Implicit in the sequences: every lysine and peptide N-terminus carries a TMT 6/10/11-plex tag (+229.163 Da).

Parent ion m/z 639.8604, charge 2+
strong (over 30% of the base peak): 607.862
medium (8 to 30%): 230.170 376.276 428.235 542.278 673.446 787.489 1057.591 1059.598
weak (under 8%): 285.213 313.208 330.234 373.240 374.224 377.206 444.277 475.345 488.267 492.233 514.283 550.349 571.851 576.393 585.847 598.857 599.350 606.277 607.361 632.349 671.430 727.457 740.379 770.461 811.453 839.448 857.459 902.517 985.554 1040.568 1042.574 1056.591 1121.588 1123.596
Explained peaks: 607.862: prec-64(2+), 230.170: whole tag, 673.446: y4, 428.235: b2-64, 376.276: y1, 787.489: y5, 542.278: b3-64, 475.345: y2, 902.517: y6, 839.448: b6-64, 740.379: b5-64, 492.233: b2, 576.393: y3, 606.277: b3, 377.206: b1, 770.461: y5-17
Leading candidate: M[+15.9949]DNPTVK (99%)
Modifications: oxidation on M1; Calculated monoisotopic mass: 1277.7055 Da; Error: +0.6 ppm; Matched intensity: 71%; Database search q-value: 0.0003; From protein: Glycerol-3-phosphate dehydrogenase (Gpo1, Q7K569); Position in protein: 293-299; Residues whose order the peaks leave open: none

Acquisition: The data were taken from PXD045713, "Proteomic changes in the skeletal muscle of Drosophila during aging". Species sampled: Drosophila melanogaster. Experimental condition: run type: fraction series; strain: w1118; material: thorax (skeletal muscle), male; mixed conditions: age 1 week and 8 weeks; fraction: 13. Proteins were cut into peptides with trypsin. Mass spectrometer: Orbitrap Fusion. Fragmentation method: HCD.